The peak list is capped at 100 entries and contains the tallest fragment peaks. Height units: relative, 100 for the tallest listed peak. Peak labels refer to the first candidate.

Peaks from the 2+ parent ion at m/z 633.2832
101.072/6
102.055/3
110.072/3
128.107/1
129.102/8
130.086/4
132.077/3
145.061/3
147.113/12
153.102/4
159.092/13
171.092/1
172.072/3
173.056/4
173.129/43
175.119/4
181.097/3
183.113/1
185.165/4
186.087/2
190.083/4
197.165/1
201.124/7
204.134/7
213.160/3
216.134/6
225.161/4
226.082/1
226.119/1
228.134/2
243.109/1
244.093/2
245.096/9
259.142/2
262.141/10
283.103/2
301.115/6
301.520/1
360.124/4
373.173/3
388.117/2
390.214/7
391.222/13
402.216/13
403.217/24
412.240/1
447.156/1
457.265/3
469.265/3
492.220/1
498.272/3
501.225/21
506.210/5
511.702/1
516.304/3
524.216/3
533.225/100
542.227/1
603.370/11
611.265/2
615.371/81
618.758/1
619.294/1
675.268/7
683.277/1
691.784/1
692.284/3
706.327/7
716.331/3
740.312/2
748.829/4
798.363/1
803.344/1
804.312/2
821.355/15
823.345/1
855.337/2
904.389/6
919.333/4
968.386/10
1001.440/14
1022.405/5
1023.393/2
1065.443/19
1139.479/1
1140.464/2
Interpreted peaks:
147.113	y1
262.141	y2
506.210	y4
619.294	y5
706.327	y6
821.355	y7
968.386	y8
1065.443	y9
533.225	y9(2+)
201.124	b2
129.102	y1-18
130.086	y1-17
373.173	y3-18
803.344	y7-18
904.389	y8-64
1001.440	y9-64
501.225	y9-64(2+)
524.216	y9-18(2+)
183.113	b2-18
542.227	b5-18
173.129	a2
360.124	PM[Oxidation]D internal
447.156	PM[Oxidation]DS internal
675.268	PM[Oxidation]DSID internal
102.055	imm E
Candidates: {"SIPM[Oxidation]DSIDEDK": 0.99}
Modified residues: oxidation on M4 | Molecular formula: C51H84N12O23S | Calculated mass: 1264.5493 Da | Explained intensity: 49% | Cleavages seen: 8 of 10 | Neutral mass: 1264.552 Da

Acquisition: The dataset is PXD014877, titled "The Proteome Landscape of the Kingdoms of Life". Sample conditions: organism: Gallus gallus; fraction: high-pH fraction 7. Peptides were generated by digestion with trypsin. Run on Q Exactive, fragmented with HCD.